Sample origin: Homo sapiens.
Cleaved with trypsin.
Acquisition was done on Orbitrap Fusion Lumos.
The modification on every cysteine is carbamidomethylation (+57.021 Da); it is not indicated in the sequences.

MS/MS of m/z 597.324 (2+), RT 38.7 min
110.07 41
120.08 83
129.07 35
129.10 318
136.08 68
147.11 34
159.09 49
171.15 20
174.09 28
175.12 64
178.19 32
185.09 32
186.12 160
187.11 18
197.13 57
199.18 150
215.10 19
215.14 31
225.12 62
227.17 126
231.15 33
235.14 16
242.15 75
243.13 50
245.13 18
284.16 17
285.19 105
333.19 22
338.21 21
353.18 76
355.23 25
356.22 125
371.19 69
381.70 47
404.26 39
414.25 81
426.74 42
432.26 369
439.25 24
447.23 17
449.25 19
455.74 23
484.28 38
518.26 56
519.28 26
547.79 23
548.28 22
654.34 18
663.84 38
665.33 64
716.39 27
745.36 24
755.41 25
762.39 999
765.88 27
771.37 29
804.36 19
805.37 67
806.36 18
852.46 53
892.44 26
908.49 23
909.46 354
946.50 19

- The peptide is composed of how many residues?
  It has 11 residues.

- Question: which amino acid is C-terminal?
  Arginine, symbol R.

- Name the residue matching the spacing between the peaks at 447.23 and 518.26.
  Subtraction gives 71.03, which matches the residue mass of alanine (A) (71.04).

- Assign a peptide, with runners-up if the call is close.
  1. VGKFPFAANSR: 0.99

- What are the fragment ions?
  120.08 [imm(F)], 129.10 [a2], 175.12 [y1], 186.12 [GK internal], 245.13 [y2-NH3], 285.19 [b3], 333.19 [GKF internal], 381.70 [y7++], 404.26 [a4], 414.25 [b4-H2O], 432.26 [b4], 447.23 [y4], 518.26 [y5], 519.28 [y9++], 547.79 [y10++], 665.33 [y6], 745.36 [y7-NH3], 762.39 [y7], 892.44 [y8-NH3], 909.46 [y8]

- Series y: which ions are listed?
  y1, y4, y5, y6, y7, y8, y9 and y10.

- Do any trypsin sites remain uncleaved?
  1 skipped, after K3.

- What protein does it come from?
  Dihydrolipoyl dehydrogenase, mitochondrial (DLD, P09622), residues 418 to 428.

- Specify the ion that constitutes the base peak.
  m/z 762.39, ion y7, the last 7 residues (PFAANSR), charge 1+.